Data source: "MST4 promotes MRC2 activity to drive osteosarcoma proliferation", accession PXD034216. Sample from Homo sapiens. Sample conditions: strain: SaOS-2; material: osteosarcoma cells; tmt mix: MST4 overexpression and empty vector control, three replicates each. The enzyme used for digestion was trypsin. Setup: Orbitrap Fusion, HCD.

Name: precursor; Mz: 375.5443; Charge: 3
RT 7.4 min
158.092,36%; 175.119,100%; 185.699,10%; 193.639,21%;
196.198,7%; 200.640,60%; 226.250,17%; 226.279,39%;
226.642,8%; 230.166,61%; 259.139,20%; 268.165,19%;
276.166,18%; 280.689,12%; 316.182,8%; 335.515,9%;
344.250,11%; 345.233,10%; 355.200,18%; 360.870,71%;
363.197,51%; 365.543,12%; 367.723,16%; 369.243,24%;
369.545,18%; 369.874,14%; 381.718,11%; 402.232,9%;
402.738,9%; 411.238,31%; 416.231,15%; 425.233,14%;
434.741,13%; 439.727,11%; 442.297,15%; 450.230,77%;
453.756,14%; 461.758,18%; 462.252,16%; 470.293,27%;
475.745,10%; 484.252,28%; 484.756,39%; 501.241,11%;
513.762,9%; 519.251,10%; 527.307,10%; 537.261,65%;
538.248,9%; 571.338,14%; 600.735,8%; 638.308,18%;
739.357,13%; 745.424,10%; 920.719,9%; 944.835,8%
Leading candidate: (tmt)-RTTSSSTR
P(correct): 99%
Other possibilities: none
Modifications: a TMT 6/10/11-plex tag on the N-terminus | Calculated mass: 1123.6148 Da | Mass error: -3.3 ppm | Matched intensity: 42% | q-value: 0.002
Fragment ions:
* 158.09 = y1-NH3
* 175.12 = y1
* 193.64 = b1++
* 259.14 = y2-NH3
* 276.17 = y2
* 363.20 = y3
* 369.55 = prec-H2O+++
* 381.72 = b5++
* 416.23 = b6-H2O++
* 425.23 = b6++
* 450.23 = y4
* 470.29 = b2-NH3
* 519.25 = y5-H2O
* 537.26 = y5
* 571.34 = b3-NH3
* 638.31 = y6
* 739.36 = y7